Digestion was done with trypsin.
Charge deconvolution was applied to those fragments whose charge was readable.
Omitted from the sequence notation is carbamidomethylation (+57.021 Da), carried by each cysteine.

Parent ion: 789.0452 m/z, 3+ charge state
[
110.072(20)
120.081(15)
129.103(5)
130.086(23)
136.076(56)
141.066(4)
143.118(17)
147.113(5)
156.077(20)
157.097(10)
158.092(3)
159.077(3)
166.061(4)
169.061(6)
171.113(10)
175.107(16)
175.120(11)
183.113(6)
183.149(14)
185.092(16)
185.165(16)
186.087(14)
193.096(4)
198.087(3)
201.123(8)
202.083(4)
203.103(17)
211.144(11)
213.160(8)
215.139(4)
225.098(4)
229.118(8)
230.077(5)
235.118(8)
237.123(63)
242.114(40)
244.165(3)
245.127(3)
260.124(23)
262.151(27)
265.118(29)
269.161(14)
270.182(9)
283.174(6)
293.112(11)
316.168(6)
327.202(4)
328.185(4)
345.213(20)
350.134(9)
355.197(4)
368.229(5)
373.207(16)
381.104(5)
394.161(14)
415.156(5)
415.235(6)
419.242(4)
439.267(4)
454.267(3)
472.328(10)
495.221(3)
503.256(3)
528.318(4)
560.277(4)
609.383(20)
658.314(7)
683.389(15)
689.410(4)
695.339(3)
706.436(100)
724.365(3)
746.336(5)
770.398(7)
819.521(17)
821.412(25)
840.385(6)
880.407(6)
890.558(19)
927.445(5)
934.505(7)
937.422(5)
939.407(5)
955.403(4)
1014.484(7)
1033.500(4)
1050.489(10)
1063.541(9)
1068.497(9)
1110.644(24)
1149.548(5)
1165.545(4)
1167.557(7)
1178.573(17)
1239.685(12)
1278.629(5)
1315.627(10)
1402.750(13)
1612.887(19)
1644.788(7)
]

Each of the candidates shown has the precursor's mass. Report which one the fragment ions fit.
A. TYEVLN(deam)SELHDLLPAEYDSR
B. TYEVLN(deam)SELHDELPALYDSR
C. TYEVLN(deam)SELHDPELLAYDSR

B, namely TYEVLN(deam)SELHDELPALYDSR.

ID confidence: 0.98
Peak annotations:
  175.120 y(1)
  262.151 y(2)
  724.365 y(6)
  821.412 y(7)
  934.505 y(8)
  1063.541 y(9)
  1178.573 y(10)
  1315.627 y(11)
  658.314 y(11)(2+)
  1644.788 y(14)
  880.407 y(15)(2+)
  265.118 b(2)
  394.161 b(3)
  937.422 b(8)
  1050.489 b(9)
  158.092 y(1)-NH3
  245.127 y(2)-NH3
  237.123 a(2)
  328.185 VLN(deam) internal
  495.221 ELHD internal
  110.072 immonium H
  136.076 immonium Y